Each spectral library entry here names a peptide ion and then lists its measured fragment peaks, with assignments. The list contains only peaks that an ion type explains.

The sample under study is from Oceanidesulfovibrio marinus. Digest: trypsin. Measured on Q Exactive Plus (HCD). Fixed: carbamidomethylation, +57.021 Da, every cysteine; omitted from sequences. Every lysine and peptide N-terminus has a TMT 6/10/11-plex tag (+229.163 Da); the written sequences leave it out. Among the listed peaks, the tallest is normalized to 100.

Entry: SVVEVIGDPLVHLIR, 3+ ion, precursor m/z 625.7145
• moz 102.055, abundance 8, id imm(E)
• moz 110.071, abundance 5, id imm(H)
• moz 171.113, abundance 3, id internal-IG
• moz 175.119, abundance 12, id y1
• moz 183.149, abundance 18, id internal-PL-CO
• moz 185.165, abundance 4, id internal-VI-CO
• moz 211.144, abundance 18, id internal-PL
• moz 213.160, abundance 3, id internal-VI
• moz 229.118, abundance 2, id internal-VE
• moz 230.169, abundance 2, id tag ion
• moz 251.150, abundance 3, id internal-HL
• moz 269.676, abundance 10, id y4++
• moz 270.107, abundance 2, id internal-GDP
• moz 286.139, abundance 11, id internal-IGD
• moz 288.203, abundance 7, id y2
• moz 310.212, abundance 3, id internal-PLV
• moz 317.202, abundance 4, id b1
• moz 319.211, abundance 8, id y5++
• moz 350.218, abundance 2, id internal-LVH
• moz 375.753, abundance 3, id y6++
• moz 383.191, abundance 2, id internal-IGDP
• moz 388.274, abundance 2, id a2
• moz 401.286, abundance 11, id y3
• moz 416.270, abundance 13, id b2
• moz 424.279, abundance 50, id y7++
• moz 447.271, abundance 3, id internal-PLVH
• moz 463.304, abundance 2, id internal-LVHL
• moz 481.792, abundance 3, id y8++
• moz 510.304, abundance 5, id y9++
• moz 515.339, abundance 24, id b3
• moz 521.319, abundance 2, id y4-NH3
• moz 538.345, abundance 35, id y4
• moz 560.355, abundance 3, id internal-PLVHL
• moz 566.845, abundance 5, id y10++
• moz 616.386, abundance 5, id a4
• moz 637.414, abundance 29, id y5
• moz 644.381, abundance 100, id b4
• moz 673.439, abundance 2, id internal-PLVHLI
• moz 715.455, abundance 6, id a5
• moz 725.440, abundance 3, id b5-H2O
• moz 737.927, abundance 2, id b12++
• moz 738.429, abundance 2, id b12++ isotope
• moz 743.450, abundance 80, id b5
• moz 750.497, abundance 12, id y6
• moz 830.529, abundance 2, id y7-NH3
• moz 847.551, abundance 69, id y7
• moz 856.534, abundance 9, id b6
• moz 913.556, abundance 4, id b7
• moz 962.579, abundance 7, id y8
• moz 1002.579, abundance 2, id y9-NH3
• moz 1019.599, abundance 31, id y9
• moz 1028.583, abundance 26, id b8
• moz 1132.682, abundance 7, id y10
Chance of being right: 0.99

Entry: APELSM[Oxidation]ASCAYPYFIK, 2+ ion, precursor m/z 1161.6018
• moz 120.081, abundance 2, id imm(F)
• moz 136.075, abundance 1, id imm(Y)
• moz 227.102, abundance 3, id internal-PE
• moz 230.170, abundance 24, id tag ion
• moz 261.122, abundance 2, id internal-YP
• moz 273.211, abundance 10, id a1
• moz 301.207, abundance 26, id b1
• moz 340.185, abundance 2, id internal-PEL
• moz 376.275, abundance 31, id y1
• moz 408.190, abundance 2, id internal-PYF
• moz 489.359, abundance 11, id y2
• moz 499.306, abundance 3, id a3
• moz 527.302, abundance 11, id b3
• moz 612.392, abundance 1, id a4
• moz 636.428, abundance 9, id y3
• moz 640.386, abundance 8, id b4
• moz 699.424, abundance 2, id a5
• moz 727.414, abundance 3, id b5
• moz 799.490, abundance 2, id y4
• moz 810.453, abundance 2, id b6-CH4SO
• moz 874.448, abundance 2, id b6
• moz 881.491, abundance 3, id b7-CH4SO
• moz 896.543, abundance 37, id y5
• moz 945.489, abundance 3, id b7
• moz 968.527, abundance 2, id b8-CH4SO
• moz 979.500, abundance 3, id y15-CH4SO++
• moz 1011.496, abundance 3, id y15++
• moz 1032.518, abundance 2, id b8
• moz 1059.605, abundance 8, id y6
• moz 1129.600, abundance 100, id p-CH4SO++
• moz 1152.595, abundance 2, id p-H2O++
• moz 1199.587, abundance 3, id b10-CH4SO
• moz 1263.586, abundance 4, id b10
• moz 1290.670, abundance 3, id y8
• moz 1362.654, abundance 8, id b11-CH4SO
• moz 1377.713, abundance 4, id y9
• moz 1426.651, abundance 7, id b11
• moz 1448.741, abundance 3, id y10
• moz 1531.774, abundance 2, id y11-CH4SO
• moz 1618.803, abundance 2, id y12-CH4SO
• moz 1682.803, abundance 2, id y12
• moz 1957.986, abundance 3, id y15-CH4SO
• moz 2021.970, abundance 2, id y15
Chance of being right: 0.99